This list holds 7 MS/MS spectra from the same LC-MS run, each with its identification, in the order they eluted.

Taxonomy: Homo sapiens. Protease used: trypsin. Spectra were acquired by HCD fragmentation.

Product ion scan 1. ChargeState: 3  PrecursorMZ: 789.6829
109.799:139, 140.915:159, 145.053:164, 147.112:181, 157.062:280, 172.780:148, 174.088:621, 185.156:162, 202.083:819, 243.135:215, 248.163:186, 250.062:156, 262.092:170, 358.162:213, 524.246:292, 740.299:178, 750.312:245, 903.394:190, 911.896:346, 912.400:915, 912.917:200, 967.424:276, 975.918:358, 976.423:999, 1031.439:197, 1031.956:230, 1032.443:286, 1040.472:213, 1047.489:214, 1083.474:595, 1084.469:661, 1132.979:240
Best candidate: NSSQQDNSSRESPSLEDEETK
Match confidence: 90%
Also possible: none found
From protein: Remodeling and spacing factor 1 (RSF1, Q96T23)
Fragment assignments: 202.083 = b_2, 174.088 = a_2, 1083.474 = y_19²⁺, 975.918 = y_17²⁺, 911.896 = y_16²⁺, 524.246 = y_9²⁺, 967.424 = y_17-NH3²⁺, 750.312 = y_6, 243.135 = internal LE, 1047.489 = y_9, 358.162 = internal LED, 1031.439 = y_18-NH3²⁺, 903.394 = y_16-NH3²⁺, 248.163 = y_2, 147.112 = y_1

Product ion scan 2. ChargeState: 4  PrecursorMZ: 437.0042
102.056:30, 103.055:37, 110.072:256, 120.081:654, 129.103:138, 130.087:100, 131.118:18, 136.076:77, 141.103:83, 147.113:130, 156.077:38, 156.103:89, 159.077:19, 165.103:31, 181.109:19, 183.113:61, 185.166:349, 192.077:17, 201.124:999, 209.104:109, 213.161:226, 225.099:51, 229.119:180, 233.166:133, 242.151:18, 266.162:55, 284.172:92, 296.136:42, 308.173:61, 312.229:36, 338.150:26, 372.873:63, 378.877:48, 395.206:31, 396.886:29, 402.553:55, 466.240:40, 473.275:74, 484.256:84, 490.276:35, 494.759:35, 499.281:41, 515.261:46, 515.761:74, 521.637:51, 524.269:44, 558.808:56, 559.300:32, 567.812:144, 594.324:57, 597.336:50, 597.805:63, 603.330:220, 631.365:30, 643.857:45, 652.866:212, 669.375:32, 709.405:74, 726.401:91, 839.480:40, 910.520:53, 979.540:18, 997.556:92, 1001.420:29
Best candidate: DIVLVAHSALGTQRHK
Match confidence: 99%
Also possible: none found
From protein: Aldo-keto reductase family 1 member C4 (AKR1C4, P17516)
Fragment assignments: 201.124 = a_2, 185.166 = internal IV-CO, 110.072 = Imm-H, 213.161 = internal IV, 603.330 = y_11²⁺, 652.866 = y_12²⁺, 229.119 = b_2, 567.812 = y_10²⁺, 129.103 = y_1-H2O, 147.113 = y_1, 209.104 = internal AH, 130.087 = y_1-NH3, 997.556 = y_9, 284.172 = y_2, 726.401 = y_6, 709.405 = y_13²⁺, 473.275 = y_13³⁺, 308.173 = internal VAH, 594.324 = y_11-H2O²⁺, 558.808 = y_10-H2O²⁺, 266.162 = y_2-H2O, 402.553 = y_11³⁺, 910.520 = y_8, 225.099 = internal HS, 378.877 = y_10³⁺, 643.857 = y_12-H2O²⁺, 296.136 = internal AHS, 499.281 = y_9²⁺, 839.480 = y_7, 312.229 = internal VLV, 490.276 = y_9-H2O²⁺, 559.300 = y_10-NH3²⁺, 669.375 = y_5, 395.206 = internal VAHS, 181.109 = internal AH-CO, 159.077 = internal SA, 979.540 = y_9-H2O, 242.151 = internal ALG

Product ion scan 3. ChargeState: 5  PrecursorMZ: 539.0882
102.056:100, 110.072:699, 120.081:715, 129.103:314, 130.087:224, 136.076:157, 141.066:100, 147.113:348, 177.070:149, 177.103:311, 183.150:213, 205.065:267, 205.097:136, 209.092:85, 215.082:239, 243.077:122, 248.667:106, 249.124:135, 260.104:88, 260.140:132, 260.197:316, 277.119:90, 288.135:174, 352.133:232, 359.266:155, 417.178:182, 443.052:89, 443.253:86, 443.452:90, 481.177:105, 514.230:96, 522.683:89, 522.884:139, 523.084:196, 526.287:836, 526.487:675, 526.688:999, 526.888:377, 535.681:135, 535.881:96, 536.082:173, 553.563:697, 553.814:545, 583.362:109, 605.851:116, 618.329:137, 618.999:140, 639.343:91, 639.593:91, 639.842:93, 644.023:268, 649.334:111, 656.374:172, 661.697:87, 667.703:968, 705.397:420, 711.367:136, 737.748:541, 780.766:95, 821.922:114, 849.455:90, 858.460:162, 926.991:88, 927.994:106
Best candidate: M(ox)GFEPLAYRGLETGSREVVSHVIK
Match confidence: 99%
Also possible: none found
From protein: 4-hydroxyphenylpyruvate dioxygenase (HPD, P32754)
Fragment assignments: 526.688 = precursor-CH4SO⁵⁺ 2nd isotope, 667.703 = y_18³⁺, 526.287 = precursor-CH4SO⁵⁺, 120.081 = Imm-F, 110.072 = Imm-H, 526.487 = precursor-CH4SO⁵⁺ isotope, 737.748 = y_20³⁺, 705.397 = y_19³⁺, 526.888 = precursor-CH4SO⁵⁺ 3rd isotope, 147.113 = y_1, 260.197 = y_2, 129.103 = y_1-H2O, 177.103 = internal GF-CO, 644.023 = y_17³⁺, 205.065 = b_2, 352.133 = b_3, 130.087 = y_1-NH3, 417.178 = b_4-CH4SO, 288.135 = b_3-CH4SO, 536.082 = precursor-NH3⁵⁺ 2nd isotope, 656.374 = y_12²⁺, 136.076 = Imm-Y, 359.266 = y_3, 177.070 = a_2, 205.097 = internal GF, 249.124 = internal FE-CO, 535.681 = precursor-NH3⁵⁺, 605.851 = y_11²⁺, 583.362 = y_5, 248.667 = y_4²⁺, 481.177 = b_4, 141.066 = b_2-CH4SO, 102.056 = Imm-E, 514.230 = b_5-CH4SO, 535.881 = precursor-NH3⁵⁺ isotope, 780.766 = y_21³⁺, 277.119 = internal FE

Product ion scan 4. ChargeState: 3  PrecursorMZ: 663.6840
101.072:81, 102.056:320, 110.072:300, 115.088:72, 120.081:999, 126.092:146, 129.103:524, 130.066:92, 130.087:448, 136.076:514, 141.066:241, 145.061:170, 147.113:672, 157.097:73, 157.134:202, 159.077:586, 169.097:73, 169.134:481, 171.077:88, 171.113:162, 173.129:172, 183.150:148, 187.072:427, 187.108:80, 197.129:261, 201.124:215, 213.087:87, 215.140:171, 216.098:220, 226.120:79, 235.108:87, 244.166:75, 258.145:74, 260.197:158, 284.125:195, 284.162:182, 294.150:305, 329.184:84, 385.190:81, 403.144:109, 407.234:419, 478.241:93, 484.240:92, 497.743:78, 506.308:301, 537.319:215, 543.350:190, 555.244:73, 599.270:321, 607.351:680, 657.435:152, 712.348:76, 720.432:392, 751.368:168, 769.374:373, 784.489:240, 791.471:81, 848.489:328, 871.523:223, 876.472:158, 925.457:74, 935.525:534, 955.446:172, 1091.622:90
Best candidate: GEPVSAEDLGVSGALTVLM(ox)K
Match confidence: 99%
Also possible: none found
From protein: C-1-tetrahydrofolate synthase, cytoplasmic (MTHFD1, P11586)
Fragment assignments: 607.351 = y_5, 147.113 = y_1, 159.077 = a_2, 935.525 = y_9, 129.103 = y_1-H2O, 130.087 = y_1-NH3, 187.072 = b_2, 407.234 = y_3, 720.432 = y_6, 848.489 = y_8, 599.270 = internal PVSAED, 102.056 = Imm-E, 294.150 = y_2, 506.308 = y_4, 871.523 = y_9-CH4SO, 216.098 = internal SGA, 284.125 = b_3, 543.350 = y_5-CH4SO, 284.162 = internal PVS, 955.446 = b_10, 403.144 = internal SAED, 484.240 = internal PVSAE, 1091.622 = y_11, 329.184 = internal SGAL, 791.471 = y_7, 258.145 = internal VSA

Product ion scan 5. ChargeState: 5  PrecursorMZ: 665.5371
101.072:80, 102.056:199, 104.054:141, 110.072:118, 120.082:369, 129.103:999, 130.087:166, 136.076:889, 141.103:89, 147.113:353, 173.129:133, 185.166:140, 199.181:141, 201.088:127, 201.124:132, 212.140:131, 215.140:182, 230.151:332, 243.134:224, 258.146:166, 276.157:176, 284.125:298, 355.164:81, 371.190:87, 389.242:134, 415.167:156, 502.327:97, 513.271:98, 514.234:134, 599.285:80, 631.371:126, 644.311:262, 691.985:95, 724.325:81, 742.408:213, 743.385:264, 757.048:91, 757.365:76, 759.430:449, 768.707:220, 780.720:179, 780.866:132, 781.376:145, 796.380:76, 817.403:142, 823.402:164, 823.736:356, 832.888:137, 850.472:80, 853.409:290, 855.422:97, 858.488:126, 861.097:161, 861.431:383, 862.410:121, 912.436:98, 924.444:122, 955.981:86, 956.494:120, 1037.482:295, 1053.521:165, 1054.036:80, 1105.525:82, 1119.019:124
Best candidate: TKPADMVIEAYGHGQRTFGENYVQELLEK
Match confidence: 90%
Also possible: none found
From protein: Pyridoxal phosphate homeostasis protein (PLPBP, O94903)
Fragment assignments: 129.103 = y_1-H2O, 136.076 = Imm-Y, 759.430 = y_6, 861.431 = y_22³⁺ isotope, 120.082 = Imm-F, 823.736 = y_21³⁺ isotope, 147.113 = y_1, 230.151 = b_2, 284.125 = internal PAD, 743.385 = b_7, 644.311 = b_6, 243.134 = internal IE, 742.408 = y_6-NH3, 102.056 = Imm-E, 215.140 = internal IE-CO, 276.157 = y_2, 130.087 = y_1-NH3, 258.146 = y_2-H2O, 823.402 = y_21³⁺, 861.097 = y_22³⁺, 415.167 = internal PADM, 104.054 = Imm-M, 389.242 = y_3, 514.234 = internal PADMV, 212.140 = b_2-H2O, 201.088 = internal EA, 631.371 = y_5, 858.488 = y_7, 110.072 = Imm-H, 513.271 = b_5, 502.327 = y_4, 955.981 = y_16²⁺, 101.072 = Imm-Q

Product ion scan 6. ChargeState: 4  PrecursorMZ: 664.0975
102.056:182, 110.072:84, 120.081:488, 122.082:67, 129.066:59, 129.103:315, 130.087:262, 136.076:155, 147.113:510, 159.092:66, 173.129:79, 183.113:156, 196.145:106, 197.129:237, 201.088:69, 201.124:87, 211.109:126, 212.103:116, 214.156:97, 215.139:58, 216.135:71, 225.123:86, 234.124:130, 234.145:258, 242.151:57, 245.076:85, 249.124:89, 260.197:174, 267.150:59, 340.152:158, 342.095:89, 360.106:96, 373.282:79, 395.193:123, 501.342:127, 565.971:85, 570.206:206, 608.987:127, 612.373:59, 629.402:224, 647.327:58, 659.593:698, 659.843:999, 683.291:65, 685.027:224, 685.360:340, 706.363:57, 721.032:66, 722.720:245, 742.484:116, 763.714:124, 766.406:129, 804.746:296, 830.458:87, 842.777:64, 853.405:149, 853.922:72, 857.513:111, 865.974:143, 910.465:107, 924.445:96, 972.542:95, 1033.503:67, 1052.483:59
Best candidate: QLDMILDEQRRYVSSLTEEISK
Match confidence: 90%
Also possible: none found
From protein: Protein ERGIC-53 (LMAN1, P49257)
Fragment assignments: 659.843 = precursor-NH3⁴⁺, 659.593 = precursor-H2O⁴⁺, 147.113 = y_1, 685.360 = y_17³⁺ isotope, 129.103 = y_1-H2O, 804.746 = y_20³⁺, 130.087 = y_1-NH3, 234.145 = y_2, 722.720 = y_18³⁺, 197.129 = internal LT-H2O, 685.027 = y_17³⁺, 102.056 = Imm-E, 340.152 = b_3-NH3, 183.113 = internal SL-H2O, 136.076 = Imm-Y, 766.406 = y_19³⁺, 608.987 = y_15³⁺, 214.156 = a_2, 201.124 = internal SL, 225.123 = b_2-NH3, 565.971 = y_14³⁺, 245.076 = internal DE, 173.129 = internal SL-CO, 216.135 = y_2-H2O, 647.327 = y_16³⁺, 215.139 = internal LT, 706.363 = y_6, 242.151 = b_2

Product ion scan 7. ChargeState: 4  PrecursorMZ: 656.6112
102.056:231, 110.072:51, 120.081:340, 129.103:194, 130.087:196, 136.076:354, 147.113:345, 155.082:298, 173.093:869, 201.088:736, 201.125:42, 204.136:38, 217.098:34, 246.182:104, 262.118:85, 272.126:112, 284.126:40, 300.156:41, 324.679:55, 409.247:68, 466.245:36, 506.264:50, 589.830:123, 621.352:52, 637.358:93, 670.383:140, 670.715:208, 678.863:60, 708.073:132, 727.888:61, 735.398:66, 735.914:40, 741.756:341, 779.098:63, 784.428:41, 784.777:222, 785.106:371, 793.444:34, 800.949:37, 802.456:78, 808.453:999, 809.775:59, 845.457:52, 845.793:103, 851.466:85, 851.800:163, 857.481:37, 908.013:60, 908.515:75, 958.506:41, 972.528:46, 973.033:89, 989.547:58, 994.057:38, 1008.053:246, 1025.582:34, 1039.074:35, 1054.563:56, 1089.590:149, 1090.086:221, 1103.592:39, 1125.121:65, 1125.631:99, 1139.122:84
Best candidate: AEAETLVSRVLFEGTRAVGVEYVK
Match confidence: 99%
Also possible: none found
From protein: Choline dehydrogenase, mitochondrial (CHDH, Q8NE62)
Fragment assignments: 808.453 = y_22³⁺, 173.093 = a_2, 201.088 = b_2, 785.106 = y_21³⁺ isotope, 136.076 = Imm-Y, 147.113 = y_1, 741.756 = y_20³⁺, 120.081 = Imm-F, 102.056 = Imm-E, 784.777 = y_21³⁺, 670.715 = y_18³⁺ isotope, 130.087 = y_1-NH3, 129.103 = y_1-H2O, 851.800 = y_23³⁺ isotope, 670.383 = y_18³⁺, 708.073 = y_19³⁺, 589.830 = y_11²⁺, 272.126 = b_3, 246.182 = y_2, 637.358 = y_5, 851.466 = y_23³⁺, 409.247 = y_3, 727.888 = y_13²⁺, 784.428 = y_14²⁺, 793.444 = y_7